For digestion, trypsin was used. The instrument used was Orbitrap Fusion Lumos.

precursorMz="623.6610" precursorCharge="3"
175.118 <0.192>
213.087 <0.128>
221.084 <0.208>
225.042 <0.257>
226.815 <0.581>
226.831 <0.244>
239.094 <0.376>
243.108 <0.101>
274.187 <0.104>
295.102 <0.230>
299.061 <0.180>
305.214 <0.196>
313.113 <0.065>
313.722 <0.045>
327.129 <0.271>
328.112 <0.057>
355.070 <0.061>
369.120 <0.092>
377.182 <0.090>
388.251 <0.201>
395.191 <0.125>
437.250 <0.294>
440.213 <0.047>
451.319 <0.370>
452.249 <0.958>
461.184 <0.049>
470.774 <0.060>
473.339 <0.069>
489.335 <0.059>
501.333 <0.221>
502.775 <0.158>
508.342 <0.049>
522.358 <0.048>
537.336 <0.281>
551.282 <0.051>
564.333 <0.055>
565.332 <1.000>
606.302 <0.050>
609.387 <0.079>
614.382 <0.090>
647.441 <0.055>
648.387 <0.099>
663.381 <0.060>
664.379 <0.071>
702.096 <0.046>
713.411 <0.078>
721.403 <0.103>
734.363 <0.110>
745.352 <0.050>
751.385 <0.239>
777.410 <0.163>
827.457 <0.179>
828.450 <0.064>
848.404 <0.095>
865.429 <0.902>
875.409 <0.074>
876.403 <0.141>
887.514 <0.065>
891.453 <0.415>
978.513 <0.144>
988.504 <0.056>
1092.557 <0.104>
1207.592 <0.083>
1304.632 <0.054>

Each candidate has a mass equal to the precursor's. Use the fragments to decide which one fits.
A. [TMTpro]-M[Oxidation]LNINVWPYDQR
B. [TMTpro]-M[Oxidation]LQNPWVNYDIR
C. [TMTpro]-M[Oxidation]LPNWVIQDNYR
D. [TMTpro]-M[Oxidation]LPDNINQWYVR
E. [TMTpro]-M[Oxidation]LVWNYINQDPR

D, sequence [TMTpro]-M[Oxidation]LPDNINQWYVR.

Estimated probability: 99%
Interpreted peaks: b2+ (565.332); b1+ (452.249); y6+ (865.429); b5+ (891.453); y3+ (437.250); a2+ (537.336); int(PDN) (327.129); y5+ (751.385); b2-CH4SO+ (501.333); intact tag (305.214); y1+ (175.118); b5-CH4SO+ (827.457); b4+ (777.410); y7+ (978.513); int(PD) (213.087); y5-NH3+ (734.363); y8+ (1092.557); y2+ (274.187); int(NQ) (243.108); y6-NH3+ (848.404); y9+ (1207.592); b4-CH4SO+ (713.411); y10+ (1304.632); y4-NH3+ (606.302); int(LPDN) (440.213)